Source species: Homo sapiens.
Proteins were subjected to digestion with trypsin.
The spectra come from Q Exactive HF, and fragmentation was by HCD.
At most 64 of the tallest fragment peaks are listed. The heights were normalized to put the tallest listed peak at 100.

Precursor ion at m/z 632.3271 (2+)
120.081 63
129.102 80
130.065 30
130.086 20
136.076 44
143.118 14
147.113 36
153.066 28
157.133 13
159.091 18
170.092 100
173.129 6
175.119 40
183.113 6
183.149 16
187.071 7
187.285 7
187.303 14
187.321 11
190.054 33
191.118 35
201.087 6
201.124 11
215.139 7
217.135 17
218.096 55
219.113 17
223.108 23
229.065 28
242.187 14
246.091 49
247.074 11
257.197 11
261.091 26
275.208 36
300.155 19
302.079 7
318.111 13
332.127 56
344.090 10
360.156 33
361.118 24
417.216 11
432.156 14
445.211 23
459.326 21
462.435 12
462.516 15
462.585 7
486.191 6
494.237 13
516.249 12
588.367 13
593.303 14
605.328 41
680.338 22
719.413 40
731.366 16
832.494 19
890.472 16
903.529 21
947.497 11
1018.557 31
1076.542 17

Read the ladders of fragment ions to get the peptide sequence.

The precursor is at m/z 632.3271, its charge is 2+, and its neutral mass is 1262.640 Da.

y ladder from the C-terminus, baseline water + proton = 19.018:
y1 147.113: +128.095 = K
y2 275.208: +128.095 = K
y4 459.326: +184.118 = possibly A + L/I (order not shown)
y5 588.367: +129.041 = E
y6 719.413: +131.046 = M
y7 832.494: +113.081 = L/I
y8 903.529: +71.035 = A
y9 1018.557: +115.028 = D
From the last y ion to the intact peptide (MH+): 245.09 = possibly M + N (order not shown)

In the b series, reading runs from the N-terminus and begins at a proton (1.007):
b2 246.091: +245.084 = possibly M + N (order not shown)
b3 361.118: +115.027 = D
b4 432.156: +71.038 = A

Partial sequence: (245.084 Da)DALME(184.118 Da)KK. L stands for leucine or isoleucine, which have the same mass.

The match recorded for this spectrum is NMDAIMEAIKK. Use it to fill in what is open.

245.084: NM, 245.083 by calculation
184.118: AI, 184.121 by calculation
Whole peptide: calculated 1262.636 Da, measured 1262.640.

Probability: 0.99
Annotated peaks: {"129.102": "y1-18", "130.086": "y1-17", "147.113": "y1", "218.096": "a2", "229.065": "b2-17", "246.091": "b2", "257.197": "y2-18", "275.208": "y2", "300.155": "int. DAI", "318.111": "int. MDA", "332.127": "int. MEA", "344.090": "b3-17", "361.118": "b3", "432.156": "b4", "445.211": "int. AIME", "459.326": "y4", "588.367": "y5", "719.413": "y6", "832.494": "y7", "903.529": "y8", "1018.557": "y9"}